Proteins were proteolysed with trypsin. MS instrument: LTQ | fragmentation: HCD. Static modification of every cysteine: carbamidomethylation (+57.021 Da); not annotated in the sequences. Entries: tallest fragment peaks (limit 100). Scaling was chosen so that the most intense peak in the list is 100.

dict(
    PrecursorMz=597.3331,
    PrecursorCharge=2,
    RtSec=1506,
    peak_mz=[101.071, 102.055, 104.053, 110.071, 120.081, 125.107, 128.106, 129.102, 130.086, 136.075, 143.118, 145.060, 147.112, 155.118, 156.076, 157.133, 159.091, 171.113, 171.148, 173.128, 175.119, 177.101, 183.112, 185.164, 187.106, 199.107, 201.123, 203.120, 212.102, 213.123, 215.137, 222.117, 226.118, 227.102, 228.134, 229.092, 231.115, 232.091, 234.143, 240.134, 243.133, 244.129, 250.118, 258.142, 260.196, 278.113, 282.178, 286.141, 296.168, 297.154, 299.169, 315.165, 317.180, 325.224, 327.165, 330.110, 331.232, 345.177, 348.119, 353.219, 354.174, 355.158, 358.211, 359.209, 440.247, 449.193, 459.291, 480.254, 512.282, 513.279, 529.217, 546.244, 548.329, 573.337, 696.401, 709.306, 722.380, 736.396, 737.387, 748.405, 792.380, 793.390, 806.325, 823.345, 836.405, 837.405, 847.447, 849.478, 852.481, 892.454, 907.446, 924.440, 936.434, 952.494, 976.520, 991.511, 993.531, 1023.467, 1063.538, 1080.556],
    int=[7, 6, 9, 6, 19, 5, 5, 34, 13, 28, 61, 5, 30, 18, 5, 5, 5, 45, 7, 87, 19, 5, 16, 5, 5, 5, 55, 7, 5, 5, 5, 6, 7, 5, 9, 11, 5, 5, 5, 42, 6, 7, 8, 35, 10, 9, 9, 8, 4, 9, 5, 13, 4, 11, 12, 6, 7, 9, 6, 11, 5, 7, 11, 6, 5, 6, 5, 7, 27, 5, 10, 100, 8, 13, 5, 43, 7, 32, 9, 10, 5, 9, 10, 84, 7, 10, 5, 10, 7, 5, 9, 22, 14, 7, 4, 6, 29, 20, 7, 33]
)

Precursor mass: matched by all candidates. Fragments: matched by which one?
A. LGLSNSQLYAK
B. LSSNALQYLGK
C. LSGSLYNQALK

Option C. Matched b and y ion counts: 5 for A, 4 for B and 12 for C.

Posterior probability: 0.99
Peak assignments: 173.128 is a2, 201.123 is b2, 240.134 is b3-H2O, 258.142 is b3, 129.102 is y1-H2O, 1080.556 is y10, 736.396 is y6, 147.112 is y1, 993.531 is y9, 136.075 is Y immonium, 183.112 is b2-H2O, 130.086 is y1-NH3, 573.337 is y5, 327.165 is b4-H2O, 849.478 is y7, 260.196 is y2, 345.177 is b4, 331.232 is y3, 1063.538 is y10-NH3, 101.071 is Q immonium, 459.291 is y4, 232.091 is internal SGS, 440.247 is b5-H2O, 317.180 is a4